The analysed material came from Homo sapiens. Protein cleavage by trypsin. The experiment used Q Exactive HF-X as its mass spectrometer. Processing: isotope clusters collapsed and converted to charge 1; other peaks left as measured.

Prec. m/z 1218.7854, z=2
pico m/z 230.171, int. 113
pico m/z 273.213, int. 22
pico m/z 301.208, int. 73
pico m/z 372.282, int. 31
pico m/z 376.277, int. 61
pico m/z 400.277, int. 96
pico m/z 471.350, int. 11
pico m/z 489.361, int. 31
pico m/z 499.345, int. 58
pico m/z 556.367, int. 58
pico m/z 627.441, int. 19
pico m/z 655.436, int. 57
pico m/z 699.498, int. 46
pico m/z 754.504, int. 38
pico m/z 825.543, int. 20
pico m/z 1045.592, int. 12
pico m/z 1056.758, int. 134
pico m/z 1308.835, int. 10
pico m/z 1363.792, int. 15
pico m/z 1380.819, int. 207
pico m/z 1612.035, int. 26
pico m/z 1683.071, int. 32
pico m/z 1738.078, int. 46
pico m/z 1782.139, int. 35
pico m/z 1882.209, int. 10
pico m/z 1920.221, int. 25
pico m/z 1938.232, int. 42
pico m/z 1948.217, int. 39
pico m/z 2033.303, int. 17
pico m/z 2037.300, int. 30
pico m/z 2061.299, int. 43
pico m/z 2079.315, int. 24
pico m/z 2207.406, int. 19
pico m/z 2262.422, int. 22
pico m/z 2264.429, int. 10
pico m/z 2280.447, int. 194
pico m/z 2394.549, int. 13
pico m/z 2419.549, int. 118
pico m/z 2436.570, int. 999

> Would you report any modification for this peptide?
Yes, as follows: a TMT 6/10/11-plex tag on the N-terminus, a TMT 6/10/11-plex tag on K14 and a TMT 6/10/11-plex tag on K18.

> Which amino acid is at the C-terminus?
K, that is, lysine.

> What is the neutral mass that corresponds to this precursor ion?
The neutral mass is 2435.556 Da, from (m/z − 1.00728) × 2.

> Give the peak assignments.
376.277 = y1 | 489.361 = y2 | 699.498 = y4 | 1056.758 = y5 | 1612.035 = y11 | 1683.071 = y12 | 1782.139 = y13 | 1938.232 = y15 | 2037.300 = y16 | 301.208 = b1 | 400.277 = b2 | 499.345 = b3 | 556.367 = b4 | 655.436 = b5 | 754.504 = b6 | 825.543 = b7 | 1380.819 = b13 | 1738.078 = b14 | 1948.217 = b16 | 2061.299 = b17 | 1920.221 = y15-H2O | 1363.792 = b13-NH3 | 273.213 = a1 | 372.282 = a2 | 471.350 = a3 | 627.441 = a5 | 2033.303 = a17 | 2436.570 = prec | 230.171 = whole tag

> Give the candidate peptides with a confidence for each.
(tmt)-AVVGVVAGGGRIDK(tmt)PILK(tmt) (0.99)

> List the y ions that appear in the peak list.
y1, y2, y4, y5, y11, y12, y13, y15 and y16.